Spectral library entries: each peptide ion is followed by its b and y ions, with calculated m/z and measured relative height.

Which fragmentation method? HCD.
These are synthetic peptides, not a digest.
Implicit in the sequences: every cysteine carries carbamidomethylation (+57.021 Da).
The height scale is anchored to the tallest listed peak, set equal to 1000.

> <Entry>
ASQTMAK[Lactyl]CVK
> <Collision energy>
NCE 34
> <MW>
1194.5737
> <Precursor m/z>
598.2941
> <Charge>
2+
peak;ProductMz;rel_int;assignment
1;147.113;1000;y1
2;159.076;278;b2
3;246.181;266;y2
4;287.135;131;b3
5;388.183;274;b4
6;562.776;143;y9++

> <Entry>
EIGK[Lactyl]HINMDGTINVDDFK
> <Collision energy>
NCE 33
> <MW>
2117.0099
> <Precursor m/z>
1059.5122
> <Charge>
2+
peak;ProductMz;rel_int;assignment
1;147.113;678;y1
2;243.134;205;b2
3;294.181;1000;y2
4;300.155;63;b3
5;409.208;449;y3
6;500.271;90;b4
7;524.235;502;y4
8;623.304;298;y5
9;637.330;630;b5
10;737.346;369;y6
11;750.414;365;b6
12;850.430;64;y7
13;864.457;121;b7
14;995.498;126;b8
15;1008.500;317;y9
16;1110.525;141;b9
17;1123.527;214;y10
18;1254.567;74;y11
19;1368.610;273;y12

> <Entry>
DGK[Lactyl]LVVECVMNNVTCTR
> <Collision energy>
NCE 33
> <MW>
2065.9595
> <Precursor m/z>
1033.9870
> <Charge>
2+
peak;ProductMz;rel_int;assignment
1;173.056;9;b2
2;175.119;101;y1
3;276.167;38;y2
4;373.172;1000;b3
5;486.256;221;b4
6;585.324;85;b5
7;684.393;23;b6
8;791.363;5;y13++
9;813.435;11;b7
10;1791.807;7;b15

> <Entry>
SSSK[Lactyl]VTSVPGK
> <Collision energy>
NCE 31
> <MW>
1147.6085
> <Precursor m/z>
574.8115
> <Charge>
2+
peak;ProductMz;rel_int;assignment
1;147.113;100;y1
2;175.071;68;b2
3;204.134;133;y2
4;301.187;1000;y3
5;344.205;12;y7++
6;375.187;13;b7++
7;400.255;43;y4
8;444.263;37;y8++
9;462.219;34;b4
10;473.248;6;b9++
11;487.287;82;y5
12;561.288;55;b5
13;588.335;231;y6
14;662.336;20;b6
15;687.404;276;y7
16;887.520;18;y8
17;945.489;5;b9
18;974.552;14;y9
19;1061.584;4;y10

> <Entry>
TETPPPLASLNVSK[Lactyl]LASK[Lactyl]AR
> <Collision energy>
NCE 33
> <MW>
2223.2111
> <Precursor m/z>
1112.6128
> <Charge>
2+
peak;ProductMz;rel_int;assignment
1;175.119;100;y1
2;231.098;76;b2
3;246.156;37;y2
4;332.145;41;b3
5;429.198;15;b4
6;446.272;20;y3
7;526.251;30;b5
8;533.304;84;y4
9;604.341;94;y5
10;717.425;53;y6
11;849.991;69;y15++
12;898.517;851;y16++
13;917.541;34;y7
14;947.044;1000;y17++
15;1004.573;203;y8
16;1103.642;91;y9
17;1217.685;223;y10
18;1330.769;104;y11
19;1417.801;341;y12
20;1488.838;206;y13
21;1601.922;44;y14
22;1698.975;327;y15
23;1796.028;281;y16
24;1893.080;46;y17

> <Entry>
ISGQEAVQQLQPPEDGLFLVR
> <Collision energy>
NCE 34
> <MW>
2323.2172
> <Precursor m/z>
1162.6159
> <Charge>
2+
peak;ProductMz;rel_int;assignment
1;175.119;337;y1
2;201.123;44;b2
3;274.187;41;y2
4;386.203;49;b4
5;515.246;41;b5
6;586.283;82;b6
7;685.352;63;b7
8;704.445;378;y6
9;813.410;45;b8
10;819.472;43;y7
11;941.469;61;b9
12;1045.568;51;y9
13;1142.620;1000;y10
14;1270.679;99;y11
15;1383.763;158;y12
16;1511.822;86;y13
17;1639.880;63;y14